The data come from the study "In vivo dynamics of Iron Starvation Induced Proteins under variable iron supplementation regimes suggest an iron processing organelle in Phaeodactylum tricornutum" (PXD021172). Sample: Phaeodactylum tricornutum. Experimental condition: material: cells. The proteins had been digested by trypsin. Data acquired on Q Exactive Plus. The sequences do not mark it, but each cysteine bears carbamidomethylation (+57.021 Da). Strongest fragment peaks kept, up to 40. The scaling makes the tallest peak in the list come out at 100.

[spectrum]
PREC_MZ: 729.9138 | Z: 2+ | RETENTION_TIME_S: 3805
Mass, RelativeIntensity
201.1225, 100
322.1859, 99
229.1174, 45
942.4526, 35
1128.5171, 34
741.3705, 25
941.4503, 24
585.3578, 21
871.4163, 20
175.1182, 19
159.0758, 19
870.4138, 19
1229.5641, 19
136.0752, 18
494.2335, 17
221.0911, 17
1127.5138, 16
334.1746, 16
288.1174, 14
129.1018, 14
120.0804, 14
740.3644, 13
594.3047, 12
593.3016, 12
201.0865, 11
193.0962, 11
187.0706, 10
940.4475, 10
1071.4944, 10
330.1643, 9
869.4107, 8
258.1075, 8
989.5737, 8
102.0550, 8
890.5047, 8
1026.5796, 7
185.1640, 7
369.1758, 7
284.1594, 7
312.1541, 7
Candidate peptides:
1) GYLVEALQPLVEK (90%)
Chemical formula: C68H111N15O20 | Backbone bonds with an ion: 4 of 12 | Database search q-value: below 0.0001 | Neutral mass: 1457.813 Da
Ions assigned: y5 = 585.36 | Y immonium = 136.08 | b2 = 221.09 | b3 = 334.17 | y1-H2O = 129.10 | a2 = 193.10 | E immonium = 102.06 | y9 = 1026.58